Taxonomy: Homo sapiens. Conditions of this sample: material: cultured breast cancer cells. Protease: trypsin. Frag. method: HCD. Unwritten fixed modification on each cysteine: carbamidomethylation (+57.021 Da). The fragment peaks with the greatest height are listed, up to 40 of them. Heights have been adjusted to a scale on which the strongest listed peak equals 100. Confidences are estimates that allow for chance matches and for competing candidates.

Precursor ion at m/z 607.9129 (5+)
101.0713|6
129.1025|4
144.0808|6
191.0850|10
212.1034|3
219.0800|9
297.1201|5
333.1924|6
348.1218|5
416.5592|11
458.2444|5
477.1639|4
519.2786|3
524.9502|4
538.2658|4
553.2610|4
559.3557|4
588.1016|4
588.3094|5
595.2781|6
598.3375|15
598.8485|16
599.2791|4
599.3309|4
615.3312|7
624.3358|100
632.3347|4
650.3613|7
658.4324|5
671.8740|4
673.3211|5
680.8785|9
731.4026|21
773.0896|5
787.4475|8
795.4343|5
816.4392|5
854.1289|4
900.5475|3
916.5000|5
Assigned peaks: y(2) at 333.1924; y(10)++ at 624.3358; y(10)+++ at 416.5592; y(11)++ at 680.8785; y(12)++ at 731.4026; y(13)++ at 795.4343; y(20)+++ at 773.0896; b(2) at 219.0800; b(3) at 348.1218; b(4) at 477.1639; b(9)++ at 538.2658; b(10)++ at 595.2781; b(12)++ at 673.3211; y(1)-H2O at 129.1025; y(10)-H2O++ at 615.3312; y(11)-H2O++ at 671.8740; a(2) at 191.0850; PARPLD internal at 650.3613; imm. Q at 101.0713
Proposed sequence: M[+15.9949]AEELESLRNVGTQTLPARPLDHQWK
Confidence: fairly confident
Elemental formula: C131H211N39O42S; Calculated monoisotopic mass: 3034.5295 Da; Protein match: Serine/threonine-protein kinase MRCK gamma (CDC42BPG, Q6DT37); Residues: 705-730; Organism: Homo sapiens; Order taken from the database: M1-A2, L5-E6, S7-R9, V11-G12, P17-Q24, W25-K26